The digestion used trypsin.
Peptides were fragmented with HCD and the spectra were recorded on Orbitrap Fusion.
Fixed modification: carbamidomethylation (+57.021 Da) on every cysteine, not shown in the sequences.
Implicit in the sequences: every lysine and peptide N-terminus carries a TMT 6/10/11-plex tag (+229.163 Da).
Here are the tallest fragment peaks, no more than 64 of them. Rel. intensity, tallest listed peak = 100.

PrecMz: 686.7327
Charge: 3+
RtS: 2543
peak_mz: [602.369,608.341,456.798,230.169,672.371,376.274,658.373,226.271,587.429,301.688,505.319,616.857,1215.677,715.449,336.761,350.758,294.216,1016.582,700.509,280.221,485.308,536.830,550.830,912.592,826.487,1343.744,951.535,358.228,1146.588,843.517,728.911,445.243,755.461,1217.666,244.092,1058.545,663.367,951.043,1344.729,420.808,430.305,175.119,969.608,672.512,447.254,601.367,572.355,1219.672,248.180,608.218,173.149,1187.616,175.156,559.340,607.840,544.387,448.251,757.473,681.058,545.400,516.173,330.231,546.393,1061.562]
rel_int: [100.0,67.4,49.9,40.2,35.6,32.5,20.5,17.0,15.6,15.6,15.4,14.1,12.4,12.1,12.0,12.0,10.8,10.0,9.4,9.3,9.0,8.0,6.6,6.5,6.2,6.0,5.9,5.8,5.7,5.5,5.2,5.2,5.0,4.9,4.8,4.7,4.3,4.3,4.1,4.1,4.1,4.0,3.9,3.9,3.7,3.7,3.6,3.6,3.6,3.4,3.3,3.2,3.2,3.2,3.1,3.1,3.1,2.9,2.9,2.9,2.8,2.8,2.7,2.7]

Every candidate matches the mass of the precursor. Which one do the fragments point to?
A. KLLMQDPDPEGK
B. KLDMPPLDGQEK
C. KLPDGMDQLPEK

(C)

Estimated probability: 0.99
Annotation:
* 230.169 = cleaved tag
* 244.092 = internal DQ
* 294.216 = b1(2+)
* 301.688 = y3(2+)
* 350.758 = b2(2+)
* 358.228 = y4(2+)
* 376.274 = y1
* 456.798 = b4(2+)
* 485.308 = b5(2+)
* 505.319 = y2
* 516.173 = internal PDGMD
* 550.830 = b6(2+)
* 587.429 = b1
* 602.369 = y3
* 608.341 = b7(2+)
* 663.367 = b8-H2O(2+)
* 672.371 = b8(2+)
* 672.512 = a2
* 681.058 = precursor-NH3(3+)
* 700.509 = b2
* 715.449 = y4
* 728.911 = b9(2+)
* 826.487 = y5-NH3
* 843.517 = y5
* 912.592 = b4
* 969.608 = b5
* 1146.588 = y8
* 1215.677 = b7
* 1343.744 = b8